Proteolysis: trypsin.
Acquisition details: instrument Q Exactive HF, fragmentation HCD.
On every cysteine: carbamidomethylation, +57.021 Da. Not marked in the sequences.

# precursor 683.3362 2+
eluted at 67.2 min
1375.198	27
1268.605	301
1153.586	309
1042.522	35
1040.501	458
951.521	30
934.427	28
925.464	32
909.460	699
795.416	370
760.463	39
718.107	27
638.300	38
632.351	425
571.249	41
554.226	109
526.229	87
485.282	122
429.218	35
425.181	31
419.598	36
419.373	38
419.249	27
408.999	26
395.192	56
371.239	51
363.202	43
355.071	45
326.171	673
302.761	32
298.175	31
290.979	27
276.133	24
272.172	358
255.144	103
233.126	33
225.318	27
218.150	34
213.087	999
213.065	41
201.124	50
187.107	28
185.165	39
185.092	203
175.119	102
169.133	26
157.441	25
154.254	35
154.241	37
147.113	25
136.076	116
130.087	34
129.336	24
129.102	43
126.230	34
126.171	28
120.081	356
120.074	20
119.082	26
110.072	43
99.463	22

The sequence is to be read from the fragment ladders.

The precursor appears at m/z 683.3362 with charge 2+; its neutral mass is 1364.658 Da.

y ladder, read from the C-terminal end, beginning with water plus a proton (19.018):
y1 175.119: +156.101 = R
y2 272.172: +97.053 = P
y3 371.239: +99.067 = V
y4 485.282: +114.043 = N
y5 632.351: +147.069 = F
y6 795.416: +163.065 = Y
y7 909.460: +114.044 = N
y8 1040.501: +131.041 = M
y9 1153.586: +113.085 = L/I
y10 1268.605: +115.019 = D
Last y -> MH+ (whole peptide): 97.06 = P

b series | from N-terminus | start H+ (1.007):
b2 213.087: +212.080 = a gap consistent with D + P
b3 326.171: +113.084 = L/I
b5 571.249: +245.078 = a gap consistent with M + N

Match: PDLMNYFNVPR, calculated mass 1364.655 Da. Note that the steps do not separate L from I.

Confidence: almost certain
Fragment ions:
y_1+: 175.119
y_2+: 272.172
y_3+: 371.239
y_4+: 485.282
y_5+: 632.351
y_6+: 795.416
y_7+: 909.460
y_8+: 1040.501
y_9+: 1153.586
y_10+: 1268.605
b_2+: 213.087
b_3+: 326.171
b_5+: 571.249
y_2-NH3+: 255.144
b_5-NH3+: 554.226
a_2+: 185.092
a_3+: 298.175
int. NYF: 425.181
imm. F: 120.081
imm. Y: 136.076